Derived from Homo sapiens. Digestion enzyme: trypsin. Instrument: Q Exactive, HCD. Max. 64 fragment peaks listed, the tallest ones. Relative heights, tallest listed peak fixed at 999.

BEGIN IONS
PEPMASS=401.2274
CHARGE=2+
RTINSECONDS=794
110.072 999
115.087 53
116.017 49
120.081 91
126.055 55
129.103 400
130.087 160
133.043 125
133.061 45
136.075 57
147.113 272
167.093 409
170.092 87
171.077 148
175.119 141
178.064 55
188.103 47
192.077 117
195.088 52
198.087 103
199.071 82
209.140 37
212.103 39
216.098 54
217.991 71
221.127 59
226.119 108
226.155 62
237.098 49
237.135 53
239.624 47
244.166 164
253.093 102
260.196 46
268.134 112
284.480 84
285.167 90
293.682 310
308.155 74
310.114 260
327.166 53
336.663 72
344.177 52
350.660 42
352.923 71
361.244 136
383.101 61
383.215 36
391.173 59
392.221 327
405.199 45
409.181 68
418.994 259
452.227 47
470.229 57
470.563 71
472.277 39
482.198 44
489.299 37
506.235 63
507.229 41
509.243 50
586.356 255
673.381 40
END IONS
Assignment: QSPQTLK, probability 99%
Mods: none; Formula: C34H60N10O12; Calculated mass: 800.4392 Da; Precursor mass error: +1.3 ppm; Matched intensity: 33%; Bond coverage: 6 of 6; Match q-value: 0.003; Species: Homo sapiens; Observed mass: 800.440 Da; Order not shown by the fragments: none
Annotation: 129.103 (y1-H2O) | 392.221 (precursor-H2O²⁺) | 293.682 (y5²⁺) | 147.113 (y1) | 586.356 (y5) | 130.087 (y1-NH3) | 361.244 (y3) | 198.087 (b2-H2O) | 285.167 (y5-NH3²⁺) | 199.071 (b2-NH3) | 216.098 (b2) | 327.166 (int. PQT) | 188.103 (a2) | 260.196 (y2) | 673.381 (y6) | 472.277 (y4-NH3) | 489.299 (y4)